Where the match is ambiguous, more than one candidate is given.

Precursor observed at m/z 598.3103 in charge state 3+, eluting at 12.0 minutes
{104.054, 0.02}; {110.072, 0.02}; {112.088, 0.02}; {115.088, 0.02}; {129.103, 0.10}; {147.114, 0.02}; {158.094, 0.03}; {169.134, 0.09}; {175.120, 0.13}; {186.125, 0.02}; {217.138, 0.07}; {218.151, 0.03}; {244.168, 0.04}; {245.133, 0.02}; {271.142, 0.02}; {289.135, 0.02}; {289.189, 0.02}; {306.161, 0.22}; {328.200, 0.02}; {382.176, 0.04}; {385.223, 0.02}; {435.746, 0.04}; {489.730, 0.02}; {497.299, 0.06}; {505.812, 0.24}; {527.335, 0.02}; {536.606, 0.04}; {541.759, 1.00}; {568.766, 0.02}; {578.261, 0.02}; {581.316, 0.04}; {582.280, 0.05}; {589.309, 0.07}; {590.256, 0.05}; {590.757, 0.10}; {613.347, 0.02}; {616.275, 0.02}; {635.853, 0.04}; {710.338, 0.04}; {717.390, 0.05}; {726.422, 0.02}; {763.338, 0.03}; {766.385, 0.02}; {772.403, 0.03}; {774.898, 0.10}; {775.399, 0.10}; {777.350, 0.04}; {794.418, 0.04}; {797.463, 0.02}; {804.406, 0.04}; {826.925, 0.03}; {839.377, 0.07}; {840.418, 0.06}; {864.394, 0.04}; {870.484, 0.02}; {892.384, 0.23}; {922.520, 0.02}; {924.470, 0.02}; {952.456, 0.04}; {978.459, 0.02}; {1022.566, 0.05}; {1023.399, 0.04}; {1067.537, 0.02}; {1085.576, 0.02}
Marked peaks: 175.120: y1, 794.418: y6, 922.520: y7, 1085.576: y8, 635.853: y10^2, 717.390: y11^2, 774.898: y12^2, 840.418: y13^2, 245.133: b2, 710.338: b11^2, 158.094: y1-NH3, 613.347: y5-H2O, 766.385: y12-NH3^2, 217.138: a2, 104.054: immonium M, 112.088: immonium R-NH3, 775.399: y12^2 iso1
Interpretation: LMDYGKYKYEQAKR (very high)
Modifications: none; Chemical formula: C81H125N21O23S; Calculated monoisotopic mass: 1791.8978 Da; Matched intensity: 20%; Precursor neutral mass: 1791.909 Da; Order not shown by the fragments: G5-K6, Y9-Q11, A12-K13
Another precursor seems to contribute: DSREQFEMR (2+), giving 306.161: y2, 616.275: b5, 763.338: b6, 839.377: y6, 892.384: b7

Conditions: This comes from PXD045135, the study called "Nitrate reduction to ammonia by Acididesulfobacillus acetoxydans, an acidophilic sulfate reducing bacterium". The sample material stems from Acididesulfobacillus acetoxydans. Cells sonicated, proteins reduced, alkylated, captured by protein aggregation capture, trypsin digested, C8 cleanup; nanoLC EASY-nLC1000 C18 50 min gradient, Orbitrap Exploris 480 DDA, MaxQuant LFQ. The proteins were cleaved with trypsin. The instrument in this experiment was Orbitrap Exploris 480; ions were fragmented by HCD.